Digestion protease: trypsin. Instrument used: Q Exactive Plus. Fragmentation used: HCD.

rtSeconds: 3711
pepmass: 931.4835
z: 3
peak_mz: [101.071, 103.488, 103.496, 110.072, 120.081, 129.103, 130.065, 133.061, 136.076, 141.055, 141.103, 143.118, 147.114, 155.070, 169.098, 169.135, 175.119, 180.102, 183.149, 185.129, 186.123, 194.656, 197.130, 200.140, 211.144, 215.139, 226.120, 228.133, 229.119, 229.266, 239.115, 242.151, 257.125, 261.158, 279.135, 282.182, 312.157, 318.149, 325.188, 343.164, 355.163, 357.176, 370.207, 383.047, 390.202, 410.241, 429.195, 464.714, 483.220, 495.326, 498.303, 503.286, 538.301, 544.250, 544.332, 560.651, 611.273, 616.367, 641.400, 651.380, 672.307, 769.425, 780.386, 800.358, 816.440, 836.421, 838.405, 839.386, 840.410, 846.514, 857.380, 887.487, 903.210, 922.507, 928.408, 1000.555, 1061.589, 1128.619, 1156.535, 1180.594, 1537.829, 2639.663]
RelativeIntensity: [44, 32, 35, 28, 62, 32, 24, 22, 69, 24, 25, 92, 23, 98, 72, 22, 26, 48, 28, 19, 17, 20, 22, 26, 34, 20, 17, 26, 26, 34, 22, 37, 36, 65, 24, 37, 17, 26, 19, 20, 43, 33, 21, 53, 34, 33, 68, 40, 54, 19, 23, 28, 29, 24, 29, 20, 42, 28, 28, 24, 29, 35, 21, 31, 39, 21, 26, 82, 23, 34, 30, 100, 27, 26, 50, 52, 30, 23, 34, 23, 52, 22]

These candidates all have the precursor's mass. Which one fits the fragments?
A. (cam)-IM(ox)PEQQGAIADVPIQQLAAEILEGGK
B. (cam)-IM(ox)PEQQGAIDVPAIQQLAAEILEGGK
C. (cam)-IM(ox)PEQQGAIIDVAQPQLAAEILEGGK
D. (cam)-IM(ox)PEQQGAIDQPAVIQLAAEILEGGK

B: (cam)-IM(ox)PEQQGAIDVPAIQQLAAEILEGGK.

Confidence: 90%
Fragment annotation: 887.487 y9, 143.118 a1, 839.386 b7-H2O, 261.158 y3, 483.220 PEQQ internal, 1537.829 y15, 1000.555 y10, 928.408 b8, 101.071 imm(Q), 355.163 PEQ internal, 816.440 y8, 282.182 PAI internal, 242.151 GAI internal, 257.125 QGA internal, 769.425 y15(2+), 1156.535 b10, 390.202 y4, 410.241 PAIQ internal, 357.176 GAID internal, 129.103 y1-H2O, 800.358 b6, 857.380 b7, 538.301 PAIQQ internal, 672.307 b5, 616.367 y6, 503.286 y5, 318.149 b2, 651.380 PAIQQL internal, 544.250 b4, 147.114 y1, 1128.619 y11, 370.207 IQQ internal, 186.123 y2-H2O, 312.157 DVP internal